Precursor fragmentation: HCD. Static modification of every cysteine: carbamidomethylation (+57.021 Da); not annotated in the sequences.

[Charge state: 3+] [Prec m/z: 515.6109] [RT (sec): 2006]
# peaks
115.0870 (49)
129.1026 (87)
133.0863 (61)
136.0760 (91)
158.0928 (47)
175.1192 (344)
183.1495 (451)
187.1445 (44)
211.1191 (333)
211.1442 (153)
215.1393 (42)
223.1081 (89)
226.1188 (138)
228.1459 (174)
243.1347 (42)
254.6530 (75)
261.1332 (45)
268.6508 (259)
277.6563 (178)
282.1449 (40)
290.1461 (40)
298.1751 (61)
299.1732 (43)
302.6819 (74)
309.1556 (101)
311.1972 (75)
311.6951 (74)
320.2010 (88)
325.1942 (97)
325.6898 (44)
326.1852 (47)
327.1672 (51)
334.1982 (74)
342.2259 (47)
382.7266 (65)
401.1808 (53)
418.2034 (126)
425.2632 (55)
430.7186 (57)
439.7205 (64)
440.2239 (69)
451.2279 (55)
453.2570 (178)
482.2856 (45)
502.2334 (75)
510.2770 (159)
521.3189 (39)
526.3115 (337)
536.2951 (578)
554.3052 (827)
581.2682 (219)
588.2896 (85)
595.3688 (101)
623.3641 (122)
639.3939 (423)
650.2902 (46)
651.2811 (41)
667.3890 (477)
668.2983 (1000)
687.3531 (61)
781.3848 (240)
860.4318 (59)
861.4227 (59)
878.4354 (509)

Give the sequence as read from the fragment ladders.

The precursor appears at m/z 515.6109 with charge 3+; its neutral mass is 1543.811 Da.

y series, reading in from the C-terminus, initial value water plus a proton (19.018):
y1 175.1192: +156.1014 = R
y2 290.1461: +115.0269 = D
y3 418.2034: +128.0573 = Q
y4 581.2682: +163.0648 = Y
y5 668.2983: +87.0301 = S
y6 781.3848: +113.0865 = L/I
y7 878.4354: +97.0506 = P
From the last y ion to the whole peptide (MH+): 666.38 = a stretch that the mass alone does not identify

The b series is read from the N-terminus and starts from a proton (1.007):
b2 228.1459: +227.1386 = a gap that may be A + R, or L/I + N, or Q + V (this step gives no order)
b4 453.2570: +225.1111 = a gap that may be P + Q (this step gives no order)
b5 554.3052: +101.0482 = T
b6 667.3890: +113.0838 = L/I

Result: <227.1386><225.1111>TLPLSYQDR, incomplete where a mass is shown. Mass does not tell L from I, so L stands for either.

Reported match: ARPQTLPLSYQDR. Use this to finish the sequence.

The gap of 227.1386 is AR, calculated 227.138.
The gap of 225.1111 is PQ, calculated 225.111.
Calculated mass 1543.811 Da; observed 1543.811 Da.

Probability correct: 99%
Annotation: y5 = 668.2983; b5 = 554.3052; b5-H2O = 536.2951; y7 = 878.4354; b6 = 667.3890; LP-CO internal = 183.1495; a6 = 639.3939; y1 = 175.1192; a5 = 526.3115; b2-NH3 = 211.1191; b5-H2O++ = 268.6508; y6 = 781.3848; y4 = 581.2682; b4 = 453.2570; b5++ = 277.6563; b2 = 228.1459; LP internal = 211.1442; PQ internal = 226.1188; y3 = 418.2034; PQT-H2O internal = 309.1556; immonium Y = 136.0760; b6++ = 334.1982; y7++ iso1 = 440.2239; b7++ = 382.7266; y7++ = 439.7205; PLS internal = 298.1751; y7-H2O = 860.4318; y7-H2O++ = 430.7186; a4 = 425.2632; y3-NH3 = 401.1808; PQT internal = 327.1672; y1-NH3 = 158.0928; y5-H2O = 650.2902; TL-CO internal = 187.1445; TL internal = 215.1393; y2 = 290.1461